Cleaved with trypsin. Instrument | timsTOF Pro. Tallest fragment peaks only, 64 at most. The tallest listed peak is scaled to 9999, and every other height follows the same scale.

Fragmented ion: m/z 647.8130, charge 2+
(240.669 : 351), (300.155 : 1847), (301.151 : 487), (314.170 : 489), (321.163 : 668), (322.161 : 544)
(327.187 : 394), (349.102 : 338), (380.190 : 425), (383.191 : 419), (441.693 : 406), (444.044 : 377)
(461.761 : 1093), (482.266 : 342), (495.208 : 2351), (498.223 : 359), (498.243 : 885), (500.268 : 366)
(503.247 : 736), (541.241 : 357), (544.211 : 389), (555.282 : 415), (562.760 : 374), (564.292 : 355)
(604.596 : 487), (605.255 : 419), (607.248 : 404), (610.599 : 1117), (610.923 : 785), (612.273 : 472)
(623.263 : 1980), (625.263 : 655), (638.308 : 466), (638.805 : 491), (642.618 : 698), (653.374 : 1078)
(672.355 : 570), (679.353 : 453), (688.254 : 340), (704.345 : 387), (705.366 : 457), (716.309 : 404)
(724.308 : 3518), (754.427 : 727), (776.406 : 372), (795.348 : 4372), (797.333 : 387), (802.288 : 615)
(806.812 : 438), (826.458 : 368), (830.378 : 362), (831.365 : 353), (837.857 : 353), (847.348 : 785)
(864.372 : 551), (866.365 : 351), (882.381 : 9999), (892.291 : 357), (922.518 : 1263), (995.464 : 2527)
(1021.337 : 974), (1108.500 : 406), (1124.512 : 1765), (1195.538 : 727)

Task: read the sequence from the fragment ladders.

Taking the precursor at m/z 647.8130 with its charge of 2+, we get a neutral mass of 1293.611 Da.

y ions: C-terminus first, starting mass water plus a proton (19.018):
y2 321.163: +302.145 = a gap (could be C(+71.04) + K, in either order)
y3 495.208: +174.045 = C(+71.04)
y4 623.263: +128.055 = Q
y5 724.308: +101.045 = T
y6 795.348: +71.040 = A
y7 882.381: +87.033 = S
y8 995.464: +113.083 = L/I
y9 1124.512: +129.048 = E
y10 1195.538: +71.026 = A
Last y ion to MH+: 99.08 = V

b ions read from the N-terminal end; the starting point is a proton (1.007):
b ion 300.155: +299.148 = a gap (could be L/I + W, in either order)
b ion 500.268: +200.113 = a gap (could be L/I + S, or T + V, in either order)
b ion 672.355: +172.087 = a gap (could be A + T, in either order)

Reading, N- to C-terminus: VAELSATQC[+71.0371][302.145 Da] (unresolved stretches are given as masses). Mass does not tell L from I, so L stands for either.

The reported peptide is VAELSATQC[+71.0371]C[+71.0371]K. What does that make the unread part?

The gap of 302.145 is C[+71.0371]K, calculated 302.141.
Its calculated mass is 1293.606 Da, and the precursor gives 1293.611.

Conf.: very strong
Matched peaks:
- y2, 321.16
- y3, 495.21
- y4, 623.26
- y5, 724.31
- y6, 795.35
- y7, 882.38
- y7(2+), 441.69
- y8, 995.46
- y8(2+), 498.24
- y9, 1124.51
- y9(2+), 562.76
- y10, 1195.54
- b3, 300.16
- b5, 500.27
- b7, 672.36
- y4-H2O, 605.26
- y7-H2O, 864.37
- b5-H2O, 482.27
- parent-H2O(2+), 638.81
- int(ATQ), 301.15
- int(AEL), 314.17
- int(C[+71.0371]C[+71.0371]), 349.10